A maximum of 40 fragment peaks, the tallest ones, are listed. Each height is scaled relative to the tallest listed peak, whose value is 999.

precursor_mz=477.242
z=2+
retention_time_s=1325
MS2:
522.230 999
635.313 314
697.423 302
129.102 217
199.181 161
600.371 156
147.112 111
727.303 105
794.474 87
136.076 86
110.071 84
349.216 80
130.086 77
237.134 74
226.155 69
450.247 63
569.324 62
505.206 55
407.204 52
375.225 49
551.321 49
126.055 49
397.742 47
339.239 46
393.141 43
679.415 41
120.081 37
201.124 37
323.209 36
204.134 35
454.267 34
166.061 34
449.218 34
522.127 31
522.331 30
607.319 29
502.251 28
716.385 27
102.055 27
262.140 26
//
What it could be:
- IIYDNMGK 0.99
Mods: none
Molecular formula: C42H68N10O13S
Intensity explained: 21%
Bonds covered: 4 of 7
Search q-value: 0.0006
Precursor neutral mass: 952.469 Da
Residues whose order the peaks leave open: Y3-D4, N5-M6
Peak labels: 129.102 = y_1-H2O | 199.181 = a_2 | 147.112 = y_1 | 727.303 = y_6 | 136.076 = imm. Y | 130.086 = y_1-NH3 | 204.134 = y_2 | 449.218 = y_4
Probable co-eluting peptide: RSYDIPPPKLDK [z=3] - 262.140 = y_2 | 375.225 = y_3 | 407.204 = b_3 | 522.230 = b_4 | 600.371 = y_5 | 635.313 = b_5 | 697.423 = y_6 | 794.474 = y_7

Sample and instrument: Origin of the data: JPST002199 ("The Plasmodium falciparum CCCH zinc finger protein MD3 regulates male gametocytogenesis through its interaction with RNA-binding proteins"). Experimental condition: organism: Plasmodium falciparum. The protease here was trypsin. Dissociation method: HCD.